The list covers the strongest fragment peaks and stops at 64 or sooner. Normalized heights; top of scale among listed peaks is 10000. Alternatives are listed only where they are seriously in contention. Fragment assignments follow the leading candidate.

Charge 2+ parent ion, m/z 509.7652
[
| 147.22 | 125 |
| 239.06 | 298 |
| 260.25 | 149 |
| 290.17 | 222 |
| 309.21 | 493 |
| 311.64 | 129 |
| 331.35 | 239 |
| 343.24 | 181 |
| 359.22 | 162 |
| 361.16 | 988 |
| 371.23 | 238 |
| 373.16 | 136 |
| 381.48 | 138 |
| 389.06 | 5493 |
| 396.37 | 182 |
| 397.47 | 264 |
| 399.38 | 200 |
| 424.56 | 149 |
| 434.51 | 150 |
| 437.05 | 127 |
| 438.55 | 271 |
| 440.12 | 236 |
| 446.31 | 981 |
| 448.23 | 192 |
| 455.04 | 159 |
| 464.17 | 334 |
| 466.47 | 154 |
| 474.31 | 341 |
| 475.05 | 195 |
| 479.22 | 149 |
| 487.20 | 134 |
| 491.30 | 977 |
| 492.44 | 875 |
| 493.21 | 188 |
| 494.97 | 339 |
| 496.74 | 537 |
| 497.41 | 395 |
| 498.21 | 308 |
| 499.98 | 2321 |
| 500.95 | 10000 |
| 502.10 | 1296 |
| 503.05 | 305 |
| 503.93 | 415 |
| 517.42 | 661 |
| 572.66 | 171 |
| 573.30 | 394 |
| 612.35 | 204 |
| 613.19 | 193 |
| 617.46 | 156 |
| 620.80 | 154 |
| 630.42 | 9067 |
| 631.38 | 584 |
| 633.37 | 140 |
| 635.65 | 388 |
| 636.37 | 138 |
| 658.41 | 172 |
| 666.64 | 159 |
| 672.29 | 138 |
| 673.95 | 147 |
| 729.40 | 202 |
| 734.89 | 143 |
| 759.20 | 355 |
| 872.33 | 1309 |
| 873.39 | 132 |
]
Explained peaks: nothing assigned
Proposed peptides: unknown

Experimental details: The origin of the sample is Homo sapiens. The data come from LTQ FT. The fragment scans are low resolution (about ±0.5 m/z).